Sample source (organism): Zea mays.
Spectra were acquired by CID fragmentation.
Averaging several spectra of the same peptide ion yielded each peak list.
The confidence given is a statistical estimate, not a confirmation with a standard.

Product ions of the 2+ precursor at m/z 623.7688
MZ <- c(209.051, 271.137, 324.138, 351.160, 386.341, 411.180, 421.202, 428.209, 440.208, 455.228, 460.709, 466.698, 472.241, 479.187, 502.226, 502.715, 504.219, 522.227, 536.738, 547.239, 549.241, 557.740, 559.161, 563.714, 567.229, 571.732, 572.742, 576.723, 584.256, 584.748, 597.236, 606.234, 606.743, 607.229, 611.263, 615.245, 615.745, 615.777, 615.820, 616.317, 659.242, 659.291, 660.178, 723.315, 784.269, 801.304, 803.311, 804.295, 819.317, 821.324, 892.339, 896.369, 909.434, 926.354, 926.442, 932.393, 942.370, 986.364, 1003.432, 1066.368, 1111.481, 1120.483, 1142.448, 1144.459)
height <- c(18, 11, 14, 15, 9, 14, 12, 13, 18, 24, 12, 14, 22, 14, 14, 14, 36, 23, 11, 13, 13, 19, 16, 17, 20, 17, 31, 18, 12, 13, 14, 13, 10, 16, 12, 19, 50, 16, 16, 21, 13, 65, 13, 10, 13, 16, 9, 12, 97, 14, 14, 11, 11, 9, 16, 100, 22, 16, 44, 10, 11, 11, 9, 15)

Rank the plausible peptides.
1. NEALC(+57.02)HTC(+57.02)NK, 0.99

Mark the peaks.
411.180 is b4-NH3; 428.209 is b4; 466.698 is y7(2+); 502.226 is y8(2+); 504.219 is y4-H2O; 522.227 is y4; 557.740 is y9-H2O(2+); 559.161 is internal C(+57.02)HTC(+57.02); 615.245 is precursor-NH3(2+); 659.291 is y5; 801.304 is y6-H2O; 819.317 is y6; 932.393 is y7; 986.364 is b8; 1003.432 is y8

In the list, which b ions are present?
b4 and b8.